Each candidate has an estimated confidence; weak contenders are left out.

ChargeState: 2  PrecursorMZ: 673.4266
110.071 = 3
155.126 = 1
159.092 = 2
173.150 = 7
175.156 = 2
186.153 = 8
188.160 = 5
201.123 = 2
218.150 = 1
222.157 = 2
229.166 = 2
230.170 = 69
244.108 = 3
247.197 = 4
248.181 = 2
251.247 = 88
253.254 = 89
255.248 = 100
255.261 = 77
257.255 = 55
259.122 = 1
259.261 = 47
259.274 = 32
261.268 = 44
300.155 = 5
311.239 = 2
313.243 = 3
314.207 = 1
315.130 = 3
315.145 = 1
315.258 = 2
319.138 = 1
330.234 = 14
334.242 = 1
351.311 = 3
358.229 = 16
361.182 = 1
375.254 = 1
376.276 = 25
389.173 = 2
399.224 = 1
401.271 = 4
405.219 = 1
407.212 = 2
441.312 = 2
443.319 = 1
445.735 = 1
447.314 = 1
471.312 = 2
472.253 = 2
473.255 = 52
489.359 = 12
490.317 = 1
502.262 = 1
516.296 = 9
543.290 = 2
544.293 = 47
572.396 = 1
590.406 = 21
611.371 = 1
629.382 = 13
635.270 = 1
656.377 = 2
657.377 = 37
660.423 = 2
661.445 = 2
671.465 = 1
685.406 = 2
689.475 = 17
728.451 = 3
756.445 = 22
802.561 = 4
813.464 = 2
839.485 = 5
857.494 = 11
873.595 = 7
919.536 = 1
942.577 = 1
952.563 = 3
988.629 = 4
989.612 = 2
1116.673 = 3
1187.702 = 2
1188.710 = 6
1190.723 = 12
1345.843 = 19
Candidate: (tmt)-QDAIVTLK(tmt), very strong
Molecular formula: C55[13C]8H110N12[15N]2O17
Calculated mass: 1344.8382 Da
Explained intensity: 39%
Organism: Mytilus galloprovincialis
Stretches of unproven order: none
Fragment assignments:
230.170: cleaved tag
300.155: internal-DAI
314.207: internal-IVT
330.234: a1
358.229: b1
376.276: y1
399.224: internal-DAIV
473.255: b2
489.359: y2
516.296: a3
544.293: b3
572.396: y3-H2O
590.406: y3
629.382: a4
657.377: b4
671.465: y4-H2O
689.475: y4
728.451: a5
756.445: b5
802.561: y5
839.485: b6-H2O
857.494: b6
873.595: y6
952.563: b7-H2O
988.629: y7
1345.843: p

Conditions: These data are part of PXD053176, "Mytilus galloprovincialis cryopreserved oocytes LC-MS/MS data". Species sampled: Mytilus galloprovincialis. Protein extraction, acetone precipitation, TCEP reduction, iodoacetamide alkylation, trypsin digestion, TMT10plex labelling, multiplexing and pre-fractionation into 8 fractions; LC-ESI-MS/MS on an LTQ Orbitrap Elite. Conditions of this sample: material: oocytes; multiplexed conditions: seawater control, DMSO 1.5 M, ethylene glycol 1.5 M, each cryoprotectant with flash freezing or monitored slow freezing; fraction: 5. Digestion was done with trypsin. The mass spectrometer was LTQ Orbitrap Elite.